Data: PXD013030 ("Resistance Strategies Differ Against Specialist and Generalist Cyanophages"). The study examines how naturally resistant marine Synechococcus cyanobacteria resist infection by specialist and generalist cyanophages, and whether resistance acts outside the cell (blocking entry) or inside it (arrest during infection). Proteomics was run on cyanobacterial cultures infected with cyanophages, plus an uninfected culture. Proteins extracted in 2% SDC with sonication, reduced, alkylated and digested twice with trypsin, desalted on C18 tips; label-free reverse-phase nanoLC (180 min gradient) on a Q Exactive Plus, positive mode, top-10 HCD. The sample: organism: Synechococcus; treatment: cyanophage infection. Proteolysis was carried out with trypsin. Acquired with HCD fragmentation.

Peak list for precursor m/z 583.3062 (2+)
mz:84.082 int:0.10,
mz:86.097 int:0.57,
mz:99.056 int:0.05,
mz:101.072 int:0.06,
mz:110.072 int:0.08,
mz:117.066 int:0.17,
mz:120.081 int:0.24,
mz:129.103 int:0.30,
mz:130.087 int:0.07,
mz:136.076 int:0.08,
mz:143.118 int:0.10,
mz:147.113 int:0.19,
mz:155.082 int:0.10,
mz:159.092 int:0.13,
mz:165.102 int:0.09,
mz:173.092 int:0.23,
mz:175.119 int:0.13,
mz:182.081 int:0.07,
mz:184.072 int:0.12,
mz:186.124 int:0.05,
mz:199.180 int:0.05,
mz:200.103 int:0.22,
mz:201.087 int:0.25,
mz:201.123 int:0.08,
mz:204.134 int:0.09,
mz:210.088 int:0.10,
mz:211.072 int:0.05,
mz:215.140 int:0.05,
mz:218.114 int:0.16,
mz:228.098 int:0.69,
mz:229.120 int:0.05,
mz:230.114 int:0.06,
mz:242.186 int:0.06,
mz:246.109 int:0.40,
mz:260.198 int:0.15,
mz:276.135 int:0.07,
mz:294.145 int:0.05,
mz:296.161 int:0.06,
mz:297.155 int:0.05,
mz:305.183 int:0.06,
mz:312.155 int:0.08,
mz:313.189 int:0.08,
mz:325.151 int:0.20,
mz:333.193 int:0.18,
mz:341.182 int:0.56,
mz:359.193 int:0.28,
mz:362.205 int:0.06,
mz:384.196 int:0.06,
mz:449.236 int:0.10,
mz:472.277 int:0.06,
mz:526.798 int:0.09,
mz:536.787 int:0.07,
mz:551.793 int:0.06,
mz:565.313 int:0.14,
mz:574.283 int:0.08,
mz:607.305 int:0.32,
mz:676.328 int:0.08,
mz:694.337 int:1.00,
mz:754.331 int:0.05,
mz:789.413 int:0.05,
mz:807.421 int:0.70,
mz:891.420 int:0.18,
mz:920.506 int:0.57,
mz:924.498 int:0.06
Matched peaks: 147.113 y1 +K | 204.134 y2 +G | 305.183 y3 +T | 362.205 y4 +G | 449.236 y5 +S | 607.305 y7 +GT | 694.337 y8 +S | 807.421 y9 +I | 920.506 y10 +L | 246.109 b2 +(+57.02)-ST | 359.193 b3 +L | 472.277 b4 +I | 129.103 y1-H2O | 130.087 y1-NH3 | 186.124 y2-H2O | 676.328 y8-H2O | 789.413 y9-H2O | 228.098 b2-H2O | 341.182 b3-H2O | 117.066 a1 | 218.114 a2 | 201.123 int IS | 215.140 int TL | 84.082 immonium K-NH3 | 86.097 immonium L/I
First choice: (+57.02)-STLISGTSGTGK
ID confidence: moderate, 70%
Could also be: nothing close
Observed mass: 1164.598 Da